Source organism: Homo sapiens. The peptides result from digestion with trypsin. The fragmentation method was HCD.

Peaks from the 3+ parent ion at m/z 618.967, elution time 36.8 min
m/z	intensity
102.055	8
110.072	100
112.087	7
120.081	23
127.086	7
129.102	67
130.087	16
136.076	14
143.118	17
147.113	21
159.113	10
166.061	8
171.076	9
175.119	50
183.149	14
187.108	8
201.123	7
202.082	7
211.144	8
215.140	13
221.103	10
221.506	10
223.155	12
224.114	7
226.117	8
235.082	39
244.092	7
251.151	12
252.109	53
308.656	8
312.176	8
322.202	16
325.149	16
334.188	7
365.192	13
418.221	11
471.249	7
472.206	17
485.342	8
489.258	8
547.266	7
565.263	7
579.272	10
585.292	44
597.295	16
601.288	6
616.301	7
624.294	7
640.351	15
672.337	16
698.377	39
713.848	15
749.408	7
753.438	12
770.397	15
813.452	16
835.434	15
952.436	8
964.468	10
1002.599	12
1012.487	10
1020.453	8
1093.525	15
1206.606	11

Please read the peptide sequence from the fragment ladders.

For the precursor at m/z 618.967 in charge state 3+, the neutral mass is 1853.879 Da.

y series, C-terminal residue first, counted from water plus a proton (19.018):
y1 175.119: +156.101 = R
y2 312.176: +137.057 = H
y3 472.206: +160.030 = C(+57.02)
y4 585.292: +113.086 = L/I
y5 698.377: +113.085 = L/I
y6 835.434: +137.057 = H
y7 964.468: +129.034 = E
y8 1093.525: +129.057 = E
y9 1206.606: +113.081 = L/I
MH+ minus the last y ion: 648.28 = a gap (residues unknown)

The b series is read from the N-terminus and starts from a proton (1.007):
b2 252.109: +251.102 = perhaps H + N (order unknown)
b3 365.192: +113.083 = L/I
b 1020.453: +655.261 = a gap (residues unknown)

Between the cleavages of b 365.192 and y 1206.606, by the precursor mass: 284.10 = perhaps H + M(+15.99) (order unknown)

Putting the steps together: <251.102>L<284.10>LEEHLLC(cam)HR. This is not a full sequence. Read L as L or I.

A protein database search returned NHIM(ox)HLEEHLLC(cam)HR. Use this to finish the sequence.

251.102: NH, 251.102 by calculation
284.10: M(ox)H, 284.094 by calculation
Peptide mass: 1853.878 Da (calculated).

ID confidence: firm
Interpreted peaks: 110.072 [Imm-H]; 252.109 [b2]; 175.119 [y1]; 585.292 [y4]; 235.082 [b2-NH3]; 698.377 [y5]; 472.206 [y3]; 325.149 [b5^2+]; 672.337 [y10^2+]; 835.434 [y6]; 1093.525 [y8]; 365.192 [b3]; 251.151 [internal HI]; 223.155 [internal HI-CO]; 418.221 [y6^2+]; 1206.606 [y9]; 964.468 [y7]; 579.272 [b9^2+]; 312.176 [y2]; 102.055 [Imm-E]; 1020.453 [b8]; 224.114 [a2]; 547.266 [y8^2+]; 112.087 [Imm-R-NH3]